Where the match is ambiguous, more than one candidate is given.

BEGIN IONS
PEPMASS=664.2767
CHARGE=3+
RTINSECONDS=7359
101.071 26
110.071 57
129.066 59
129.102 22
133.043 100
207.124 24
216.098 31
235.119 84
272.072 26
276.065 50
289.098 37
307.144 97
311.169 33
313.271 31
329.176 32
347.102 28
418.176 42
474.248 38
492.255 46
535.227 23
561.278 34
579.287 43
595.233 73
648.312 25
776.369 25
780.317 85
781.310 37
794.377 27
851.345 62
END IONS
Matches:
  PHGSISSQC(cam)DAAGQC(cam)QC(cam)K: very strong, 98%
Elemental formula: C76H123N27O30S3
Monoisotopic mass: 1989.8091 Da
Intensity explained: 88%
Bond coverage: 9 of 17
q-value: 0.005
Protein's organism: Mus musculus
Precursor neutral mass: 1989.808 Da
Order not shown by the fragments: P1-H2, G3-I5, S7-Q8, C9-D10, G13-Q14, C15-Q16, C17-K18
Peaks accounted for: immonium C(cam) 133.043; y2+ 307.144; y6+ 780.317; b2+ 235.119; y4+ 595.233; y7+ 851.345; int. AG 129.066; immonium H 110.071; int. C(cam)D 276.065; b5+ 492.255; b6+ 579.287; y3-NH3+ 418.176; b5-H2O+ 474.248; int. QC(cam) 289.098; b6-H2O+ 561.278; int. SQ 216.098; int. C(cam)DA 347.102; b8+ 794.377; immonium Q 101.071; b7-H2O+ 648.312; b8-H2O+ 776.369; a2+ 207.124; b10++ 535.227; y1-H2O+ 129.102

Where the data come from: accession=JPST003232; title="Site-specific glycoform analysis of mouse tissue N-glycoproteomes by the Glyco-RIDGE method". Sample: Mus musculus. The study maps site-specific N-glycoforms across six mouse tissues (kidney, liver, pancreas, spleen, stomach, testis) to compare glycan heterogeneity between tissues. It uses an MS1-based glycopeptide detection method (Glyco-RIDGE). Glycopeptides were desialylated and some were fractionated on reversed-phase (ODS) before LC-MS. Sample conditions: material: stomach. Digestion: trypsin. The instrument used was LTQ Orbitrap Velos.